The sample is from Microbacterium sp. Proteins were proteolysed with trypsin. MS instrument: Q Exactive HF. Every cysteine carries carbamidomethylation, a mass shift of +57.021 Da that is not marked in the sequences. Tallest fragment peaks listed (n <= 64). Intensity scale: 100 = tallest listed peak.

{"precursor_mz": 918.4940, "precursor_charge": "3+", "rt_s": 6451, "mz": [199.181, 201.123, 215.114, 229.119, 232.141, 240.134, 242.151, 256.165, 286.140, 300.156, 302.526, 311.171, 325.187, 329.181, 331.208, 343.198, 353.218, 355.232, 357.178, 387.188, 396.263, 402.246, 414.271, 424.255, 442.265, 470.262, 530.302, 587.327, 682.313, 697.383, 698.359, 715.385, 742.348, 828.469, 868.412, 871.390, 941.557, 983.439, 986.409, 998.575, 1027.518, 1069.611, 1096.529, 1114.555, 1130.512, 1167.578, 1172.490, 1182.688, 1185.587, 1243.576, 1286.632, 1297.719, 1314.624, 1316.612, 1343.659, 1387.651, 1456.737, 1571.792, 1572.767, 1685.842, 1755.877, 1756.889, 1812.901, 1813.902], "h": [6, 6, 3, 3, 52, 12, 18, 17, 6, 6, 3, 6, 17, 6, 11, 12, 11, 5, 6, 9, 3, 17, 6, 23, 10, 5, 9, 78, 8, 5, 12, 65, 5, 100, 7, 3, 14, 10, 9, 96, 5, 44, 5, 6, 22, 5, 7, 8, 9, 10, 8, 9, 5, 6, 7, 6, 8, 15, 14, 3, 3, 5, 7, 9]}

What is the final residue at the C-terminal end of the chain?
Arginine, symbol R.

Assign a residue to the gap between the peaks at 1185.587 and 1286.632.
The observed gap, 101.045, agrees with the residue mass of threonine (T), 101.048.

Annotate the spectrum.
232.14 = y2 +GR, 331.21 = y3 +V, 402.25 = y4 +A, 530.30 = y5 +Q, 587.33 = y6 +G, 715.39 = y7 +Q, 828.47 = y8 +I, 941.56 = y9 +I, 998.58 = y10 +G, 1069.61 = y11 +A, 1182.69 = y12 +L, 1297.72 = y13 +D, 256.17 = b3 +ALA, 343.20 = b4 +S, 442.27 = b5 +V, 1027.52 = b10, 1114.56 = b11 +S, 1185.59 = b12 +A, 1286.63 = b13 +T, 1343.66 = b14 +G, 1456.74 = b15 +L, 1755.88 = b18 +DLA, 1812.90 = b19 +G, 215.11 = y2-NH3, 698.36 = y7-NH3, 697.38 = y14-NH3 2+, 325.19 = b4-H2O, 424.26 = b5-H2O, 1096.53 = b11-H2O, 1167.58 = b12-H2O, 414.27 = a5, 201.12 = internal LD-CO, 229.12 = internal LD, 242.15 = internal IQ, 286.14 = internal GLD, 300.16 = internal DLA, 355.23 = internal IIQ, 357.18 = internal DLAG, 387.19 = internal TGLD, 1756.89 = b18 M+1, 1813.90 = b19 M+1

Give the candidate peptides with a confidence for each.
1. ALASVFDSVHSATGLDLAGIIQGQAVGR (confidence 99%)

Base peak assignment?
Peak at m/z 828.469, assigned y8: the last 8 residues (IQGQAVGR), charge 1+.

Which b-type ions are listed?
b3, b4, b5, b10, b11, b12, b13, b14, b15, b18 and b19.

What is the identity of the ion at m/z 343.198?
m/z 343.198: b4, the first 4 residues (ALAS), charge 1+.

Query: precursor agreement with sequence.
The computed m/z is 918.4909; the error is therefore +3.4 ppm.